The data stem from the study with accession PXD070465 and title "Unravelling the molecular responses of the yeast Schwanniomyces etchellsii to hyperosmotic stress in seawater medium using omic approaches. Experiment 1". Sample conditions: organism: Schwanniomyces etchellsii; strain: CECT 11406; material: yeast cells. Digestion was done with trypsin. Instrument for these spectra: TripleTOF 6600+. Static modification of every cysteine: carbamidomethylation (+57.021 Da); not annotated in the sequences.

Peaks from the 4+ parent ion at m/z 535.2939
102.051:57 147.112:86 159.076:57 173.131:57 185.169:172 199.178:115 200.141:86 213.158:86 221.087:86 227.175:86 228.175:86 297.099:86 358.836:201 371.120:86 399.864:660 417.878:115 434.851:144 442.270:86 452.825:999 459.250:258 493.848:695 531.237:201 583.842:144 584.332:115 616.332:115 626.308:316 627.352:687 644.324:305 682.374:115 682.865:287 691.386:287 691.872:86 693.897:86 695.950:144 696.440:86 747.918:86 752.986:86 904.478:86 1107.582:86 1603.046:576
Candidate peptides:
  LINSSEIQSVVRPAGQPSQK (90%)
PTMs: none | Monoisotopic mass: 2137.1491 Da | Precursor error: -1.2 ppm | Share of listed intensity explained: 35% | Cleavages seen: 8 of 19 | Residues whose order the peaks leave open: N3-E6, V10-A14, G15-Q16, P17-Q19
Peak identities:
- y1, 147.112
- y4, 459.250
- y11(2+), 583.842
- y12(2+), 627.352
- y13(2+), 691.386
- b2, 227.175
- b6, 644.324
- b14(2+), 747.918
- y13-H2O(2+), 682.374
- y13-NH3(2+), 682.865
- b6-H2O, 626.308
- a2, 199.178
- a6, 616.332